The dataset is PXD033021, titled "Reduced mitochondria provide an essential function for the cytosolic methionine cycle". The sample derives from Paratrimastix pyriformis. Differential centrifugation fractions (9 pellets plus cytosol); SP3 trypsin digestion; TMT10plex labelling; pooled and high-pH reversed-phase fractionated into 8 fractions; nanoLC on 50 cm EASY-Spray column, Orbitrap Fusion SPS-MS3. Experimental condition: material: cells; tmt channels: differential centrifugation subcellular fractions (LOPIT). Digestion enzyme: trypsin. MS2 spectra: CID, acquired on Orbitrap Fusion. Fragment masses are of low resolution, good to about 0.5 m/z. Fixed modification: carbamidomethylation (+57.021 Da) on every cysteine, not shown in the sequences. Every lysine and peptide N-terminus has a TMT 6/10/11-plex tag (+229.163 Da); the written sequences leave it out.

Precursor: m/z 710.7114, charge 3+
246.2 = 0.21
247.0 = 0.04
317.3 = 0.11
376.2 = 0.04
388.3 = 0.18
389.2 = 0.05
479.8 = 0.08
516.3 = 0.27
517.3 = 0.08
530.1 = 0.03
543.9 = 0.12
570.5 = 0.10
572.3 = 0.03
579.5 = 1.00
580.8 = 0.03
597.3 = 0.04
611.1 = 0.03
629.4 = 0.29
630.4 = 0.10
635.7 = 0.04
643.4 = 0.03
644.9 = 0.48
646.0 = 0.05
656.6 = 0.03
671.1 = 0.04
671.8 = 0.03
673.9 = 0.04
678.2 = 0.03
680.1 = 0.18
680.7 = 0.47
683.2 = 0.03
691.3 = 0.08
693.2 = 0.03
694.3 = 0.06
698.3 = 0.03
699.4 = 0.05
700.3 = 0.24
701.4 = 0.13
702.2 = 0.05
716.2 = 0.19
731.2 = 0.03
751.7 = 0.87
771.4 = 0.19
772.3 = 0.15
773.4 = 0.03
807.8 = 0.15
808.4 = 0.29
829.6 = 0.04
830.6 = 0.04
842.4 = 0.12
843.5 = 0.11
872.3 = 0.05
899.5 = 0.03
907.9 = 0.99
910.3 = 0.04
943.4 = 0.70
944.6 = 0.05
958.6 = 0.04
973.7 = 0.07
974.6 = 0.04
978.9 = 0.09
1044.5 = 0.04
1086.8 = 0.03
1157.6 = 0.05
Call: QTALEGEQAMAAALQAAAR - 99%
PTMs: only the fixed ones | Chemical formula: C86[13C]4H153N26[15N]O30S | Theoretical neutral mass: 2129.1102 Da | Precursor error: +1.0 ppm | Share of listed intensity explained: 81% | Bonds covered: 15 of 18 | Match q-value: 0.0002 | Source protein: Uncharacterized protein (PAPYR_11871, A0ABQ8U8E3) | Residues: 321-339 | Taxon: Paratrimastix pyriformis | Measured neutral mass: 2129.112 Da
Assignments:
mz,ion
246.2,y2+
317.3,y3+
388.3,y4+
516.3,y5+
629.4,y6+
700.3,y7+
771.4,y8+
842.4,y9+
973.7,y10+
1044.5,y11+
680.1,y14++
643.4,b4+
829.6,b6+
958.6,b7+
543.9,b8++
1157.6,b9+
579.5,b9++
644.9,b10++
680.7,b11++
716.2,b12++
751.7,b13++
807.8,b14++
907.9,b16++
943.4,b17++
978.9,b18++
570.5,b9-H2O++
389.2,y4+ iso1
517.3,y5+ iso1
630.4,y6+ iso1
701.4,y7+ iso1
974.6,y10+ iso1